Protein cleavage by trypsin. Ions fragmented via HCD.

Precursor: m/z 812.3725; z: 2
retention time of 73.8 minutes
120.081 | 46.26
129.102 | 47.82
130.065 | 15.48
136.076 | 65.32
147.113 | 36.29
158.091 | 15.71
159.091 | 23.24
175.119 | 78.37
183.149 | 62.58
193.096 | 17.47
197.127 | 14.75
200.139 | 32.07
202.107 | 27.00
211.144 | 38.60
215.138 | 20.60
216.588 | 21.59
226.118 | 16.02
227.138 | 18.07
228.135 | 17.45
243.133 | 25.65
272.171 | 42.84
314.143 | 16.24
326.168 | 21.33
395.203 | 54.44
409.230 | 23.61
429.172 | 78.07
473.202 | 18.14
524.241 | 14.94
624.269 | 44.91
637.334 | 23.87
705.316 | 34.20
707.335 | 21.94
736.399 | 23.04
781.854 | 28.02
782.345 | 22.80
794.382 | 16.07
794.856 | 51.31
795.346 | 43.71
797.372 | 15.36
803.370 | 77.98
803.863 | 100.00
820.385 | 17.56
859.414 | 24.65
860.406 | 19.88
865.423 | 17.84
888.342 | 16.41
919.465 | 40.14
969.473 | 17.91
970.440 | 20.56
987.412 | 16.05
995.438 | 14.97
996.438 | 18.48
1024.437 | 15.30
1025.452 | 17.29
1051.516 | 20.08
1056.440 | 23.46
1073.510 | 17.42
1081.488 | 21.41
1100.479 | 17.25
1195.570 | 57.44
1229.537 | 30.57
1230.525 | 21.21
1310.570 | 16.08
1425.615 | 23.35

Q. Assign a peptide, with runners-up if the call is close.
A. (ac)-RDDGSWEVIEGYR
Confidence: 0.85

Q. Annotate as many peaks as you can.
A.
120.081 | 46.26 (?)
129.102 | 47.82 (?)
130.065 | 15.48 (?)
136.076 | 65.32 (immonium Y)
147.113 | 36.29 (?)
158.091 | 15.71 (y1-NH3)
159.091 | 23.24 (immonium W)
175.119 | 78.37 (y1)
183.149 | 62.58 (?)
193.096 | 17.47 (?)
197.127 | 14.75 (?)
200.139 | 32.07 (?)
202.107 | 27.00 (?)
211.144 | 38.60 (?)
215.138 | 20.60 (?)
216.588 | 21.59 (?)
226.118 | 16.02 (?)
227.138 | 18.07 (?)
228.135 | 17.45 (?)
243.133 | 25.65 (?)
272.171 | 42.84 (?)
314.143 | 16.24 (b2)
326.168 | 21.33 (?)
395.203 | 54.44 (y3)
409.230 | 23.61 (?)
429.172 | 78.07 (b3)
473.202 | 18.14 (?)
524.241 | 14.94 (y4)
624.269 | 44.91 (?)
637.334 | 23.87 (y5)
705.316 | 34.20 (?)
707.335 | 21.94 (?)
736.399 | 23.04 (y6)
781.854 | 28.02 (?)
782.345 | 22.80 (?)
794.382 | 16.07 (?)
794.856 | 51.31 (?)
795.346 | 43.71 (?)
797.372 | 15.36 (?)
803.370 | 77.98 (p-H2O++)
803.863 | 100.00 (p-NH3++)
820.385 | 17.56 (?)
859.414 | 24.65 (?)
860.406 | 19.88 (?)
865.423 | 17.84 (?)
888.342 | 16.41 (b7)
919.465 | 40.14 (?)
969.473 | 17.91 (?)
970.440 | 20.56 (?)
987.412 | 16.05 (b8)
995.438 | 14.97 (?)
996.438 | 18.48 (?)
1024.437 | 15.30 (?)
1025.452 | 17.29 (?)
1051.516 | 20.08 (y8)
1056.440 | 23.46 (?)
1073.510 | 17.42 (?)
1081.488 | 21.41 (?)
1100.479 | 17.25 (?)
1195.570 | 57.44 (y10)
1229.537 | 30.57 (b10)
1230.525 | 21.21 (?)
1310.570 | 16.08 (?)
1425.615 | 23.35 (y12)